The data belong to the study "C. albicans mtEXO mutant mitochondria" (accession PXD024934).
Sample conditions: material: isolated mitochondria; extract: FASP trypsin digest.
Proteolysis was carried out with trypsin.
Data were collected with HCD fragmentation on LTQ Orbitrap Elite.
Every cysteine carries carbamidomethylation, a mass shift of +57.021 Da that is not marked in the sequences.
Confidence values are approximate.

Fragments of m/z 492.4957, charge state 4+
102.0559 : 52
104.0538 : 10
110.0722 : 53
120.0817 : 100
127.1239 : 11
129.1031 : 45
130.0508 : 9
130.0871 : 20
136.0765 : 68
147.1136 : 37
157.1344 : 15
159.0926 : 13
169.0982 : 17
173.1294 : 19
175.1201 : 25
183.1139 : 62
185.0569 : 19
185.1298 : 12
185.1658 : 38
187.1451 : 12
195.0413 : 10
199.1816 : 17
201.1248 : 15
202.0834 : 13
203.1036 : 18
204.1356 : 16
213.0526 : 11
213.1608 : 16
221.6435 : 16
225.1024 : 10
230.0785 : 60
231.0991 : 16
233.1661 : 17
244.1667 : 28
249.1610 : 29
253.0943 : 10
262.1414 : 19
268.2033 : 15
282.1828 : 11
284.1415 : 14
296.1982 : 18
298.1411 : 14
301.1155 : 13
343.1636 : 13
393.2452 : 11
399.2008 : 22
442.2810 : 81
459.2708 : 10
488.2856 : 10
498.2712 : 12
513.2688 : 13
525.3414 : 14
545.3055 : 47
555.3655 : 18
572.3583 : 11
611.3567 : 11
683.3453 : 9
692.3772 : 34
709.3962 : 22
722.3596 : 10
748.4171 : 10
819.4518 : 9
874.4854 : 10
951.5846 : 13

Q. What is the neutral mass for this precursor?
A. Computed: 1965.954 Da. Method: (m/z − 1.00728) × 4.

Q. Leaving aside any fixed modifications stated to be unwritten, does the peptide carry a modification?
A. No, nothing to report.

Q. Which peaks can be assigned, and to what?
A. 102.06 imm. E, 110.07 imm. H, 120.08 imm. F, 129.10 y1-H2O, 130.09 y1-NH3, 147.11 y1, 185.17 a2, 213.16 b2, 262.14 y2, 301.12 int. DNA, 343.16 int. IDN, 399.20 y3, 498.27 y4, 513.27 b5, 611.36 y5, 748.42 y6, 819.45 y7

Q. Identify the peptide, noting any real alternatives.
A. VIDNAETEEFAHLVHDK, firm

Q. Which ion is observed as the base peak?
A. That peak, m/z 120.0817, is imm. F: the immonium ion of phenylalanine.

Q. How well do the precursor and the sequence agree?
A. Calculation gives m/z 492.4931, hence an error of +5.3 ppm.

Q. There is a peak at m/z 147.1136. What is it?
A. The peak at m/z 147.1136 is y1: the last residue (K), charge 1+.